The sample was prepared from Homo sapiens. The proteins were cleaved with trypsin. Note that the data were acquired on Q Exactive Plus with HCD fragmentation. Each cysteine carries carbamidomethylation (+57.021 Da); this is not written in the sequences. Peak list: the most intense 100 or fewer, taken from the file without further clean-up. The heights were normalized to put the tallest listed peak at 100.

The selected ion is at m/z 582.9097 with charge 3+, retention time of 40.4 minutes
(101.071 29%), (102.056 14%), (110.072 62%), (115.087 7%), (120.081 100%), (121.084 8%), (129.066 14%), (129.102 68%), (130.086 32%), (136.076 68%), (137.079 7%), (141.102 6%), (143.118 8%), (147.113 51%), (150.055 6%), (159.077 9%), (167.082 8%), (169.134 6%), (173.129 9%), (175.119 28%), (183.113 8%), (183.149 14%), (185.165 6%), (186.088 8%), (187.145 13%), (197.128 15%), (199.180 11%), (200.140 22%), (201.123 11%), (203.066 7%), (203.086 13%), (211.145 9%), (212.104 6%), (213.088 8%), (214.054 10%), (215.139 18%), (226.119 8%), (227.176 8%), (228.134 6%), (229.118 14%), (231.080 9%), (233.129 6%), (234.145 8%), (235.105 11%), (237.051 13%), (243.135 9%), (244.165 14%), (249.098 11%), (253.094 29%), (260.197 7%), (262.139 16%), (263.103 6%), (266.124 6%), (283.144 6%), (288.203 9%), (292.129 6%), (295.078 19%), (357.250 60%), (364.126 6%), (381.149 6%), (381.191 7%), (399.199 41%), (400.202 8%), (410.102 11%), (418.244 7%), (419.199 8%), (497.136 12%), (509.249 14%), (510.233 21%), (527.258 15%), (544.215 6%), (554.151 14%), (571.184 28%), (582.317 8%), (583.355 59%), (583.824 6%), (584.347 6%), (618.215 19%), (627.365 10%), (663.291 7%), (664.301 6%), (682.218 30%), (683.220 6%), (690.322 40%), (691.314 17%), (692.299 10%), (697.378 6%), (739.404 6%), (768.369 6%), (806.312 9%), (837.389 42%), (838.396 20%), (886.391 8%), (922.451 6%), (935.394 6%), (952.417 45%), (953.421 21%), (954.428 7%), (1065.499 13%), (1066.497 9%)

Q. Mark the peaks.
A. 120.081: imm(F), 129.102: y_1-H2O, 136.076: imm(Y), 110.072: imm(H), 147.113: y_1, 952.417: y_7, 837.389: y_6, 399.199: y_3, 690.322: y_5, 130.086: y_1-NH3, 682.218: b_6, 253.094: int(HD), 101.071: imm(Q), 510.233: y_4-NH3, 953.421: y_7 iso1, 838.396: y_6 iso1, 295.078: b_2, 618.215: b_6-CH4SO, 262.139: y_2, 527.258: y_4, 229.118: int(ID), 509.249: y_4-H2O, 1065.499: y_8, 497.136: b_4, 201.123: int(ID-CO), 410.102: b_3, 1066.497: y_8 iso1, 231.080: b_2-CH4SO, 419.199: y_6 2+, 400.202: y_3 iso1, 186.088: int(GQ), 121.084: imm(F) iso1, 381.191: y_3-H2O, 203.066: int(DS), 137.079: imm(Y) iso1, 954.428: y_7 iso2, 683.220: b_6 iso1, 935.394: y_7-NH3, 266.124: int(QH), 544.215: int(YQHD), 263.103: int(DF), 292.129: int(YQ)

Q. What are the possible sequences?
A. M(+15.99)M(+15.99)DSGQIDFYQHDK (99%)